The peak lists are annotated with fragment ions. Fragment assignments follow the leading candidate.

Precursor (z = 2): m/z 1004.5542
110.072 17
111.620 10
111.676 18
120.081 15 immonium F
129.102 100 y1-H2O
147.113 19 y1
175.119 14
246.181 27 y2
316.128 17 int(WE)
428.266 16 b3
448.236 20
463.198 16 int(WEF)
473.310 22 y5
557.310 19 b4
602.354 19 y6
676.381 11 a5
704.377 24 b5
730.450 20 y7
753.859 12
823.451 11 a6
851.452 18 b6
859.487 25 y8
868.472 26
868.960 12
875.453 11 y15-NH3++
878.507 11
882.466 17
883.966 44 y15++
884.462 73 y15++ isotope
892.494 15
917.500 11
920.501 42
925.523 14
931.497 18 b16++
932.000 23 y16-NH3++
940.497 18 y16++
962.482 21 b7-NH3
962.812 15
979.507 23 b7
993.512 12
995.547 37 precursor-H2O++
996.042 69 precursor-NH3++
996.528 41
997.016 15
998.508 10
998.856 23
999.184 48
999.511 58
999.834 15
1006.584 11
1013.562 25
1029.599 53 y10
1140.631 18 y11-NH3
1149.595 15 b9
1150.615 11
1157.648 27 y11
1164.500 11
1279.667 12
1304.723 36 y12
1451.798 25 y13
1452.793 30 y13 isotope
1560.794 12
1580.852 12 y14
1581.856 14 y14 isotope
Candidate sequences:
- KIWEFFQGIEKEGGIVK (high)
Monoisotopic mass: 2007.0829 Da
Mass error: +5.4 ppm
Intensity explained: 63%
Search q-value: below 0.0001
Source protein: Methylmalonyl-CoA mutase (Amuc_1984, B2UNS9)
Taxon: Akkermansia muciniphila
Neutral mass: 2007.094 Da

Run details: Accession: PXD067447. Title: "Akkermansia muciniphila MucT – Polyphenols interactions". Biological source: Akkermansia muciniphila ATCC BAA-835. Conditions of this sample: strain: MucT (ATCC BAA-835); material: cells; medium: basal medium; treatment: vehicle control; time: 21 h. Digested with trypsin. Note that the data were acquired on Orbitrap Exploris 480 with HCD fragmentation.